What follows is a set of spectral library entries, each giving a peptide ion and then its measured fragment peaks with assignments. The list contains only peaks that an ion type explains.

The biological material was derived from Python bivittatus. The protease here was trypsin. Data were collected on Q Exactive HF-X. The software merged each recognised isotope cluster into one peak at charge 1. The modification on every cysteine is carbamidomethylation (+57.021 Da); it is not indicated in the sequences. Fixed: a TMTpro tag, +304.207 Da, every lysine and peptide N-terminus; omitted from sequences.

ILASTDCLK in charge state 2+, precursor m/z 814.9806
305.214 59 whole tag
390.303 18 a1
418.299 50 b1
451.320 98 y1
531.383 25 b2
564.404 15 y2
602.420 20 b3
689.451 7 b4
724.436 22 y3
805.978 6 prec-H2O++
839.463 7 y4
905.532 13 b6
1027.541 14 y6
1065.553 7 b7
1098.580 16 y7
1178.647 7 b8
1211.665 24 y8
1628.962 100 prec
Confidence: near certain

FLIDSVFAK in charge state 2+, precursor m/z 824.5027
120.081 19 F immonium
305.215 38 whole tag
424.288 18 a1
451.320 100 y1
452.283 55 b1
522.357 33 y2
565.368 48 b2
669.426 18 y3
678.450 14 b3
793.480 15 b4
855.526 8 y5
Confidence: near certain

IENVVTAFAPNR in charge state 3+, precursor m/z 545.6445
112.087 1 R-NH3 immonium
120.081 9 F immonium
141.102 1 internal AP-CO
145.097 6 internal TA-CO
158.092 1 y1-NH3
169.097 1 internal AP
173.092 4 internal TA
173.129 2 internal VT-CO
175.119 8 y1
183.113 5 internal VT-H2O
191.118 3 internal AF-CO
193.611 1 y3++
201.123 3 internal VT
212.103 5 internal PN
219.113 3 internal AF
226.082 2 internal EN-H2O
229.129 4 y4++
244.093 1 internal EN
272.135 4 y2-NH3
305.214 3 whole tag
320.160 3 internal TAF
369.188 20 y3-NH3
386.214 18 y3
390.303 4 a1
418.298 19 b1
440.225 4 y4-NH3
457.251 16 y4
547.341 23 b2
587.293 1 y5-NH3
604.320 34 y5
633.389 6 a3
661.384 100 b3
675.357 22 y6
732.457 14 a4
759.377 2 y7-NH3
760.452 55 b4
776.405 67 y7
857.461 2 y8-H2O
859.521 4 b5
875.473 14 y8
942.557 2 b6-H2O
960.568 4 b6
Confidence: near certain